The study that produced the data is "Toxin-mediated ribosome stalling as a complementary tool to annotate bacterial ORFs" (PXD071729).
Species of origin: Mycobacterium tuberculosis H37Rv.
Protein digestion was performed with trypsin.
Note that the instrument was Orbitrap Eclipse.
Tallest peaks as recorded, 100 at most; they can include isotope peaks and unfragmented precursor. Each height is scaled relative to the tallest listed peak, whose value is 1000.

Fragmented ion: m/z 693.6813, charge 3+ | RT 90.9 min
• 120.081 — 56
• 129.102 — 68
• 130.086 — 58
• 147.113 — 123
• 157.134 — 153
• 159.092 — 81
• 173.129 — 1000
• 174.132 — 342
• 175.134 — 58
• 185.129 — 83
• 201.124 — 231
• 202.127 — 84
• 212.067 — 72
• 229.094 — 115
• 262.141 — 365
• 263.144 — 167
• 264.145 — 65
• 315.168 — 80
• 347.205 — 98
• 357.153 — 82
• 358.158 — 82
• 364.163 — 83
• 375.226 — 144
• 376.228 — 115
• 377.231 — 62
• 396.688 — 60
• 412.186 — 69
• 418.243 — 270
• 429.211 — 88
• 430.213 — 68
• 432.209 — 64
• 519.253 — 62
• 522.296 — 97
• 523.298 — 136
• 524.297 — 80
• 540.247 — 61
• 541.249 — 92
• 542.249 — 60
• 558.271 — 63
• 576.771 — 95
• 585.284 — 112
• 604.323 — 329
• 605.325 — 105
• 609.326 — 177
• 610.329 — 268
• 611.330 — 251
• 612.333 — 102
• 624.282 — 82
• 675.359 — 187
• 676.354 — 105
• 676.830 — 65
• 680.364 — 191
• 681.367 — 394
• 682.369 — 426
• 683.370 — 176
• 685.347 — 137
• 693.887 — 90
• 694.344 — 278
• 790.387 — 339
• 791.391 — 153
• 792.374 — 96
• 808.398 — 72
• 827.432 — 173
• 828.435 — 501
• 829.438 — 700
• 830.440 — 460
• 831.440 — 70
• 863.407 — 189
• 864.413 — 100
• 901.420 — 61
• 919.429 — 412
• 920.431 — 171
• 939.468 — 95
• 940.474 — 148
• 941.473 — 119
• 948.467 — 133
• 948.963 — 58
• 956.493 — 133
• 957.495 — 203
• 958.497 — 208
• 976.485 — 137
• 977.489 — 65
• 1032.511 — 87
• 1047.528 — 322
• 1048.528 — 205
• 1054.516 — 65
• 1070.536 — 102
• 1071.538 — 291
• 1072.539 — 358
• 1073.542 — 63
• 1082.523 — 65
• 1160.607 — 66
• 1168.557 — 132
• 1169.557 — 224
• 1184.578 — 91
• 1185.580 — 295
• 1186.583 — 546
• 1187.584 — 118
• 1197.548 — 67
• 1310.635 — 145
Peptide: LAPEHPYPAAIEDAWAATR, very high, 99%
Molecular formula: C95H139N25O28 | Mass error: -0.0 ppm | Bonds covered: 10 of 18 | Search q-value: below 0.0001 | Species: Mycobacterium tuberculosis | Stretches of unproven order: L1-A2, P3-Y7, P8-A9, A17-R19
Peaks accounted for:
ion	m/z
y3	347.205
y4	418.243
y5	604.323
y6	675.359
y7	790.387
y8	919.429
y9	1032.511
b2	185.129
b7	808.398
b9	976.485
b10	1047.528
b11	1160.607
y8-H2O	901.420
a2	157.134
internal-PEH	364.163
internal-PEHPY	624.282
Imm-W	159.092
y5 iso1	605.325
y7 iso1	791.391
y8 iso1	920.431
b9 iso1	977.489
b10 iso1	1048.528
Apparently also in the isolation window: SLNNQFASFIDK (2+, m/z 692.35): y1 147.113, b2 201.124, y2 262.141, b3 315.168, y3 375.226, b4 429.211, y4 522.296, y5 609.326, y6 680.364, y7 827.432